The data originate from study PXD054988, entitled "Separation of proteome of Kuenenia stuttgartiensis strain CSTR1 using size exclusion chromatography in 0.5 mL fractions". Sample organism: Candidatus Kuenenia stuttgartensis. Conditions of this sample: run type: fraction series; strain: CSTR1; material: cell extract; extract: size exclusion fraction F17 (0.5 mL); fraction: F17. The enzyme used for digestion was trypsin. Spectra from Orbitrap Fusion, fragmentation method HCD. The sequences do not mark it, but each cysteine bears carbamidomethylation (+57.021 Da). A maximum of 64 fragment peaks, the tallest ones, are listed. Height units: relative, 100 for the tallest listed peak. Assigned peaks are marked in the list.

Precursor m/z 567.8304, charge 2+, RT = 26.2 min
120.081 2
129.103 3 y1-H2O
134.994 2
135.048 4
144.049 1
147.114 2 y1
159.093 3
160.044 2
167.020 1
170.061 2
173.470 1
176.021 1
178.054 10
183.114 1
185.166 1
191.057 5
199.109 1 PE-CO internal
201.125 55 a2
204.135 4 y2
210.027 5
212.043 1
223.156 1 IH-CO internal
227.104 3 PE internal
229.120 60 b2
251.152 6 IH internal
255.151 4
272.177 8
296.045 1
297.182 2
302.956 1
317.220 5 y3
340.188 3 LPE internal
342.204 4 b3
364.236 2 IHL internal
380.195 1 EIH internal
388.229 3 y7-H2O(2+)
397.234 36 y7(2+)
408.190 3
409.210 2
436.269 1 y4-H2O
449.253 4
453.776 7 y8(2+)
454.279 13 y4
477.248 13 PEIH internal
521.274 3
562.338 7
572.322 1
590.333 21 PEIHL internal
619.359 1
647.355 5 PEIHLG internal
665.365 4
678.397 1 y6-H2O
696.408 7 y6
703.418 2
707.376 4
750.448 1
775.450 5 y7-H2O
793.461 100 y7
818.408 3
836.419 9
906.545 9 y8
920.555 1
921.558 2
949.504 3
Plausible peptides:
#1 DLLPEIHLGK (0.99)
PTMs: none
Chemical formula: C52H87N13O15
Monoisotopic mass: 1133.6445 Da
Error: +1.6 ppm
Matched intensity: 77%
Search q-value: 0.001
Source protein: 3-oxoacyl-(Acyl-carrier-protein) synthase, KASII (fabB, Q1Q0M9)
Stretches of unproven order: D1-L2, E5-I6